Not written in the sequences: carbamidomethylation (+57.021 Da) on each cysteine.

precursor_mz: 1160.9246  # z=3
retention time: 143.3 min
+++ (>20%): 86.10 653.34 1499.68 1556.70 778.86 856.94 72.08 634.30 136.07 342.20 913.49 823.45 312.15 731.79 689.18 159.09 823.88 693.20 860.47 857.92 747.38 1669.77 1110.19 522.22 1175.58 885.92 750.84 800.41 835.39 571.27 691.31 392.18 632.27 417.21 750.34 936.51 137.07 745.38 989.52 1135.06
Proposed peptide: LDYEILLEADPDVLLVLGPMTDYFNIDDIR (90%)
Modified residues: none
Formula: C159H246N34O51S
Calculated mass: 3479.7422 Da
Intensity explained: 50%
Backbone bonds with an ion: 10 of 29
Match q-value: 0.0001
Peaks accounted for: 86.10 = Imm-L/I, 1499.68 = y12, 1556.70 = y13, 778.86 = y13^2, 72.08 = Imm-V, 634.30 = b5, 136.07 = Imm-Y, 312.15 = PDV internal, 860.47 = b7, 747.38 = b6, 1669.77 = y14, 1175.58 = b10, 750.84 = y12^2 iso1, 835.39 = y14^2, 392.18 = b3, 750.34 = y12^2, 745.38 = y6, 989.52 = b8

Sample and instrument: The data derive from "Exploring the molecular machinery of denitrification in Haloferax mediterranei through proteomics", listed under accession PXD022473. The sample was prepared from Haloferax mediterranei ATCC 33500. Experimental condition: strain: R-4 (ATCC 33500); material: membrane fraction (detergent micelles); genotype: wild type; treatment: anaerobic with 50 mM nitrate (denitrifying); time: 6 days anaerobic incubation; medium: 20% salt water with 0.5% yeast extract; extract: Triton X-100 solubilised membrane proteins; method: reversed-phase peptide LC, positive ESI QTOF, Auto MS/MS. Digestion of the proteins employed trypsin. Dissociation method: CID.